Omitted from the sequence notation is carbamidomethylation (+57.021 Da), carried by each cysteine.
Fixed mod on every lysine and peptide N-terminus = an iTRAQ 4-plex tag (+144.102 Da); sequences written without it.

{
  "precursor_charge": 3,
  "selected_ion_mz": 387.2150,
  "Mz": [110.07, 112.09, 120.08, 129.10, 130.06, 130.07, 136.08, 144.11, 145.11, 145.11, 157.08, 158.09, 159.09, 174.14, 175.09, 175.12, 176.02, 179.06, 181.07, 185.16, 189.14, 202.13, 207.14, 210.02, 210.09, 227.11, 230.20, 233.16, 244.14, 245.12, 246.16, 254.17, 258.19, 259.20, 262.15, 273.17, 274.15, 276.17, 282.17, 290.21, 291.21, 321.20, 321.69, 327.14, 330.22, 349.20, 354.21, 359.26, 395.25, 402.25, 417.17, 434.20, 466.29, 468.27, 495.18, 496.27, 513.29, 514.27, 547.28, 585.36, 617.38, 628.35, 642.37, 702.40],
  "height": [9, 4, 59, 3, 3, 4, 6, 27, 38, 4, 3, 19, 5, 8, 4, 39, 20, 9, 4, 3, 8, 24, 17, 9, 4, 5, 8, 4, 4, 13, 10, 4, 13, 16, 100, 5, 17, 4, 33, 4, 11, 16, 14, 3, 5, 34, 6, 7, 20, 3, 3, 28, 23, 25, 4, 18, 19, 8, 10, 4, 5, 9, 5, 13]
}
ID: HIAFIGDSR
Confidence in the match: 99%
Other candidates: nothing close
Formula: C49[13C]3H82N15[15N]O14
Monoisotopic mass: 1158.6267 Da
Precursor mass error: -3.1 ppm
Intensity explained: 47%
From protein: N-acetylneuraminate (7)9-O-acetyltransferase (Casd1, Q7TN73)
Position in protein: 87-95
Taxon: Mus musculus
Measured neutral mass: 1158.623 Da
Peaks accounted for: 110.07 imm(H); 112.09 imm(R-NH3); 120.08 imm(F); 145.11 tag ion; 158.09 y1-NH3; 175.12 y1; 244.14 y2-H2O; 245.12 y2-NH3; 254.17 a1; 262.15 y2; 282.17 b1; 395.25 b2; 417.17 y4-NH3; 434.20 y4; 466.29 b3; 547.28 y5

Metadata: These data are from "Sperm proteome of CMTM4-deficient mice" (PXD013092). The biological material was derived from Mus musculus. Recorded for this sample: material: sperm; itraq mix: Cmtm4 knockout and wild type. Digested with trypsin. What were the spectra measured on? Q Exactive.